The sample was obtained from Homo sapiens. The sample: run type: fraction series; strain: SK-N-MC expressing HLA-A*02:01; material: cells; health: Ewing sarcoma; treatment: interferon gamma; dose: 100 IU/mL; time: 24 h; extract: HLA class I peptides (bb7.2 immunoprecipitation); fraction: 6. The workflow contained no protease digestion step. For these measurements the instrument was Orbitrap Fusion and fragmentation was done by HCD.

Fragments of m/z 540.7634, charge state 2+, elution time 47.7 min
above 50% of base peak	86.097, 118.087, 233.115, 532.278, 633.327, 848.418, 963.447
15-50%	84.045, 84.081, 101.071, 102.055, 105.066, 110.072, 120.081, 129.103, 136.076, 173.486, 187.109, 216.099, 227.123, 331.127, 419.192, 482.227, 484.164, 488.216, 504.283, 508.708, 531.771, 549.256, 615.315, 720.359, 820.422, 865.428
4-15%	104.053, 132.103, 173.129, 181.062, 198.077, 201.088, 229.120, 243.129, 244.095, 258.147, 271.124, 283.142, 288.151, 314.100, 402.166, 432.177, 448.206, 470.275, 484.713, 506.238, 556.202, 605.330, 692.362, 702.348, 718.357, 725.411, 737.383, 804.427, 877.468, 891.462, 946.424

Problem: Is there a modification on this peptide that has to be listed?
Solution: No, none.

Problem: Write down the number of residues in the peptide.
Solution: It contains 9 residues.

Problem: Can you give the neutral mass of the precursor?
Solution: That works out to 1079.512 Da: (m/z − 1.00728) × 2.

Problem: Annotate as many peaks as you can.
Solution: 118.087 -> y1 | 233.115 -> y2 | 448.206 -> y4 | 549.256 -> y5 | 288.151 -> b2 | 419.192 -> b3 | 532.278 -> b4 | 633.327 -> b5 | 720.359 -> b6 | 848.418 -> b7 | 963.447 -> b8 | 482.227 -> b8^2+ | 271.124 -> b2-17 | 402.166 -> b3-17 | 615.315 -> b5-18 | 702.348 -> b6-18 | 946.424 -> b8-17 | 504.283 -> a4 | 605.330 -> a5 | 692.362 -> a6 | 820.422 -> a7 | 216.099 -> SQ internal | 244.095 -> QD internal | 331.127 -> SQD internal | 432.177 -> TSQD internal | 84.045 -> imm(Q-17) | 86.097 -> imm(L/I) | 101.071 -> imm(Q) | 104.053 -> imm(M)

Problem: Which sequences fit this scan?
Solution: RMMITSQDV
Estimated confidence: 99%

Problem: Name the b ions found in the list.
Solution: b2, b3, b4, b5, b6, b7 and b8.

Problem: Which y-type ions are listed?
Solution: y1, y2, y4 and y5.